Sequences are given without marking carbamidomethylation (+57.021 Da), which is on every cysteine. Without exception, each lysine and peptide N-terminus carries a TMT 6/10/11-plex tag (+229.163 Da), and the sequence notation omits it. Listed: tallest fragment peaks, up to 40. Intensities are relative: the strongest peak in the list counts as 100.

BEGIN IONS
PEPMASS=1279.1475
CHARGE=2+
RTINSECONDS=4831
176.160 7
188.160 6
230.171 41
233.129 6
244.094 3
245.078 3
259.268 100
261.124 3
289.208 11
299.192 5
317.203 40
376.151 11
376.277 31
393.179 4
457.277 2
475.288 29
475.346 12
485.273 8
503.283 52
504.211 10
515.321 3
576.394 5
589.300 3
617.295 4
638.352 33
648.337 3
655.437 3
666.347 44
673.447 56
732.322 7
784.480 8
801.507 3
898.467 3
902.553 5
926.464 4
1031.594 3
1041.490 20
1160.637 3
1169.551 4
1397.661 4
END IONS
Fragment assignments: [(376.277, "y_1 +K"), (475.346, "y_2 +V"), (576.394, "y_3 +T"), (673.447, "y_4 +P"), (801.507, "y_5 +Q"), (902.553, "y_6 +T"), (1031.594, "y_7 +E"), (1160.637, "y_8 +E"), (317.203, "b_1 +S"), (503.283, "b_2 +W"), (666.347, "b_3 +Y"), (926.464, "b_5 +PY"), (1041.490, "b_6 +D"), (1169.551, "b_7 +Q"), (1397.661, "b_9 +LD"), (655.437, "y_4-H2O"), (784.480, "y_5-NH3"), (485.273, "b_2-H2O"), (648.337, "b_3-H2O"), (289.208, "a_1"), (475.288, "a_2"), (638.352, "a_3"), (898.467, "a_5"), (233.129, "internal YP-CO"), (244.094, "internal DQ"), (245.078, "internal DE"), (261.124, "internal YP"), (376.151, "internal PYD"), (504.211, "internal PYDQ"), (617.295, "internal PYDQL"), (732.322, "internal PYDQLD"), (230.171, "cleaved tag")]
Match: SWYPYDQLDEETQPTVK
Assignment confidence: confident
Alternatives: nothing close
PTMs: only the fixed ones
Theoretical neutral mass: 2556.2790 Da
Explained intensity: 79%
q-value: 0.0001
Protein match: DNA-directed RNA polymerase subunit delta (rpoE, P12464)
Organism: Bacillus subtilis
Observed mass: 2556.280 Da
Order taken from the database: P4-Y5, L8-D9

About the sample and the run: Species: Bacillus subtilis PY79. Conditions of this sample: strain: PY79; material: mature spores; extract: high pH reversed-phase peptide fraction; fraction: 3. The protease used was trypsin. The data come from Orbitrap Fusion.